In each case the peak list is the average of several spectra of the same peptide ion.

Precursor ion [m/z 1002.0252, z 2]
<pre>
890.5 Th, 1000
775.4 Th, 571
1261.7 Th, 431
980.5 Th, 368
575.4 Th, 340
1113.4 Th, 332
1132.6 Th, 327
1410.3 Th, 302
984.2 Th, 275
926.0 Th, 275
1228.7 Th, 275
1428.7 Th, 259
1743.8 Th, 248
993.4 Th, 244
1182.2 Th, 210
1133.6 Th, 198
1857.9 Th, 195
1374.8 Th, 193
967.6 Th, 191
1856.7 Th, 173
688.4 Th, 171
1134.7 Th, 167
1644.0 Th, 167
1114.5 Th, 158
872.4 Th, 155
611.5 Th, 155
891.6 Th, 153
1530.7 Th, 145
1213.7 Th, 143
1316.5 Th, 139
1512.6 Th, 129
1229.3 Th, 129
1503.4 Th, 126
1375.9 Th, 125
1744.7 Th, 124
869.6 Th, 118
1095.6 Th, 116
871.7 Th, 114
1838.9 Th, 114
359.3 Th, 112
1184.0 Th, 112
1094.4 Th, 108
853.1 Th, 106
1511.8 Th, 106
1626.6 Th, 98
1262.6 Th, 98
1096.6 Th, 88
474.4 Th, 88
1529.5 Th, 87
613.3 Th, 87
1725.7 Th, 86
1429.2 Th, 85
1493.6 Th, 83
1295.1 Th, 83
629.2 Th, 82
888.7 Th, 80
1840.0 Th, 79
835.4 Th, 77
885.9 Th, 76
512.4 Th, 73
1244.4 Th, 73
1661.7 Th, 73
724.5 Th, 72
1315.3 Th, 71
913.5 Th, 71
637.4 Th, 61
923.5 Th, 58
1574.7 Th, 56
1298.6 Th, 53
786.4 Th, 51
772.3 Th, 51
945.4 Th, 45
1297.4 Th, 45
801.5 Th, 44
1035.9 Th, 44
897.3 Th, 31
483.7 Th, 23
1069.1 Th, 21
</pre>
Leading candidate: VELSAELEELDSITDVLK
Confidence in the match: almost certain
Modifications: none
Share of listed intensity explained: 55%
From protein: Survival factor 2 (svf2, Q9HGN8)
Location: 279-296
Protein's organism: Schizosaccharomyces pombe
Marked peaks:
mz,ion
890.5,y8
775.4,y7
1261.7,y11
575.4,y5
1113.4,b10
1132.6,y10
1228.7,b11
1428.7,b13
1743.8,b16
1133.6,y10 isotope
1374.8,y12
1856.7,b17
688.4,y6
1114.5,b10 isotope
872.4,y8-H2O
891.6,y8 isotope
1375.9,y12 isotope
1744.7,b16 isotope
1095.6,b10-H2O
1838.9,b17-H2O
359.3,y3
1511.8,b14-H2O
1262.6,y11 isotope
1096.6,b10-H2O isotope
474.4,y4
1529.5,b14
1725.7,b16-H2O
629.2,b6
1840.0,b17-H2O isotope
1661.7,y15
724.5,b7-H2O
1574.7,y14
1298.6,b12-NH3

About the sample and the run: This one is from Schizosaccharomyces pombe. Fragment ions were generated by CID. Fragment m/z values are accurate only to about 0.5.